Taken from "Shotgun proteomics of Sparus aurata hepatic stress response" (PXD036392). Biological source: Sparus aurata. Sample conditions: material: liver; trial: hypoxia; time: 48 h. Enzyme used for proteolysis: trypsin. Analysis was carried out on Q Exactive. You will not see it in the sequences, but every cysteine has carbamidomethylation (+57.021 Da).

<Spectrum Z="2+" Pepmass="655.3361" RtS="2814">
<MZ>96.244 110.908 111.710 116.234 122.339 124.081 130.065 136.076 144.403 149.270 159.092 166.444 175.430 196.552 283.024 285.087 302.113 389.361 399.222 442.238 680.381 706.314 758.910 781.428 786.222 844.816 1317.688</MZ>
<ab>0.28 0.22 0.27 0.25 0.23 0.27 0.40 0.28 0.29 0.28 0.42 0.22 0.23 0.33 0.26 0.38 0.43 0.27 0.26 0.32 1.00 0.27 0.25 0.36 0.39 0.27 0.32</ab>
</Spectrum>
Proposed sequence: WDVQTPHGTIR, probability 0.90
Molecular formula: C58H88N18O17 | Monoisotopic mass: 1308.6575 Da | Error: +0.1 ppm | Protein match: Dimethylglycine dehydrogenase, mitochondrial (DMGDH, A0A671VKX2) | Location: 235-245 | Measured neutral mass: 1308.658 Da | Order not shown by the fragments: W1-D2, V3-Q4, P6-R11
Marked peaks: 680.38 = y6; 781.43 = y7; 302.11 = b2; 159.09 = immonium W